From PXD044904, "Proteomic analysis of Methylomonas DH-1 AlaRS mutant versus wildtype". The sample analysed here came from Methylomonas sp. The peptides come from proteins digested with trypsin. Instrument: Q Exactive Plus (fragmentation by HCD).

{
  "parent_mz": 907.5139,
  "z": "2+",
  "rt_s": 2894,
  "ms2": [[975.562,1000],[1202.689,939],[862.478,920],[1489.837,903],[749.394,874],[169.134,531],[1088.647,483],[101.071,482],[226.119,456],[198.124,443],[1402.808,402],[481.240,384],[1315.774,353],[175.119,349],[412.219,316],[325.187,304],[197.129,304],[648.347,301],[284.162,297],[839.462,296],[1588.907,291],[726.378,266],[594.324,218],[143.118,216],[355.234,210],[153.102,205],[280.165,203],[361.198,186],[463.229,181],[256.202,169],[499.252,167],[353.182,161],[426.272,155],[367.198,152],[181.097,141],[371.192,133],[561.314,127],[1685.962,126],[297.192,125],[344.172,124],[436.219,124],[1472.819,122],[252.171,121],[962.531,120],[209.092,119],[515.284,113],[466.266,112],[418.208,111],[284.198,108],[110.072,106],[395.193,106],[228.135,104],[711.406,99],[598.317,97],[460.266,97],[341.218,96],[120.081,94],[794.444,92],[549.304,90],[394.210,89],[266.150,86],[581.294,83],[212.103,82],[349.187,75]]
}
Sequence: [Carbamidomethyl]-APVSSLNLLITSTVWR (favoured)
Precursor neutral mass: 1813.013 Da
Labelled peaks:
- y8, 975.562
- y10, 1202.689
- y7, 862.478
- y13, 1489.837
- y6, 749.394
- internal-PV-CO, 169.134
- y9, 1088.647
- a1, 101.071
- b2, 226.119
- a2, 198.124
- y12, 1402.808
- b5-H2O, 481.240
- y11, 1315.774
- y1, 175.119
- b4, 412.219
- b3, 325.187
- internal-PV, 197.129
- y5, 648.347
- internal-PVS, 284.162
- b8, 839.462
- y14, 1588.907
- b7, 726.378
- b6-H2O, 594.324
- y2, 361.198
- b5, 499.252
- internal-PVSS, 371.192
- y4, 561.314
- y15, 1685.962
- a3, 297.192
- y2-NH3, 344.172
- y13-NH3, 1472.819
- internal-LN, 228.135
- internal-PVSSLN, 598.317
- y3, 460.266
- internal-LNL, 341.218
- b4-H2O, 394.210
- internal-PVS-H2O, 266.150